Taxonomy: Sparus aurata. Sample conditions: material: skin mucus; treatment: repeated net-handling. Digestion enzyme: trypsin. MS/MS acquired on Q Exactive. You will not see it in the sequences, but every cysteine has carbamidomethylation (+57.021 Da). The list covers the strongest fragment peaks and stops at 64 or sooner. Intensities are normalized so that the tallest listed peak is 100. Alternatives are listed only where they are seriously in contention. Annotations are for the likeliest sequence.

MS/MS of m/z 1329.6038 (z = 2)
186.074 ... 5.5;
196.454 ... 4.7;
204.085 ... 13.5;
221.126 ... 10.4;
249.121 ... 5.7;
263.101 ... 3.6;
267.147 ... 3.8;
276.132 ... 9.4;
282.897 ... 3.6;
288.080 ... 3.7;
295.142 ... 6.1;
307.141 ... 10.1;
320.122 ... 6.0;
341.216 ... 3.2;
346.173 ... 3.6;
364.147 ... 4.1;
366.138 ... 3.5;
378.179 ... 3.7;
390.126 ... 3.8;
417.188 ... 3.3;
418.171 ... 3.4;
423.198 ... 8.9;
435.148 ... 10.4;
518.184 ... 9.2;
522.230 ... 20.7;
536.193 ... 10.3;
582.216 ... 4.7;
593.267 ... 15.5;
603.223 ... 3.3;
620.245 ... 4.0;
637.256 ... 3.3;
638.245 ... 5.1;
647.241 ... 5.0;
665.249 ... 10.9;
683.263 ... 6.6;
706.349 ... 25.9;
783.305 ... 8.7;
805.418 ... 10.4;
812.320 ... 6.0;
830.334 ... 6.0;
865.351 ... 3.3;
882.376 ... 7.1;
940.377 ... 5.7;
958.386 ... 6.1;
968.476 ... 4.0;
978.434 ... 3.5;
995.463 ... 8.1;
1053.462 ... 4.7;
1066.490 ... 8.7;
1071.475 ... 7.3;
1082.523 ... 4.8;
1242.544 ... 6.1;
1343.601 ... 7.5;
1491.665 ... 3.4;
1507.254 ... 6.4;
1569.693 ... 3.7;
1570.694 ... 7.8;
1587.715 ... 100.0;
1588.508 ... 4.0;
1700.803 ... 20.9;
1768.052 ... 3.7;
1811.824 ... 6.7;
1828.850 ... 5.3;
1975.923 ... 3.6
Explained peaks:
307.141	y2
522.230	y4
593.267	y5
706.349	y6
805.418	y7
968.476	y8
1082.523	y9
1242.544	y10
1343.601	y11
1587.715	y13
1700.803	y14
1828.850	y15
1975.923	y16
249.121	b2
364.147	b3
536.193	b5
683.263	b6
830.334	b7
958.386	b8
1071.475	b9
417.188	y3-H2O
418.171	y3-NH3
1569.693	y13-H2O
1570.694	y13-NH3
1811.824	y15-NH3
518.184	b5-H2O
665.249	b6-H2O
812.320	b7-H2O
940.377	b8-H2O
1053.462	b9-H2O
221.126	a2
263.101	int FD
267.147	int FF-CO
276.132	int FQ
288.080	int DGD
295.142	int FF
320.122	int FDG
346.173	int PFT
423.198	int FFQ
435.148	int FDGD
620.245	int PFTCN
783.305	int PFTCNY
Putative IDs:
1. TFDGDFFQLPFTCNYVLASQCK (99%)
Modifications: only the fixed ones; Monoisotopic mass: 2657.1930 Da; Cleavages seen: 16 of 21; Measured neutral mass: 2657.193 Da; Order not fixed by the main ion series: T1-F2, G4-D5, P10-F11, S19-Q20, C21-K22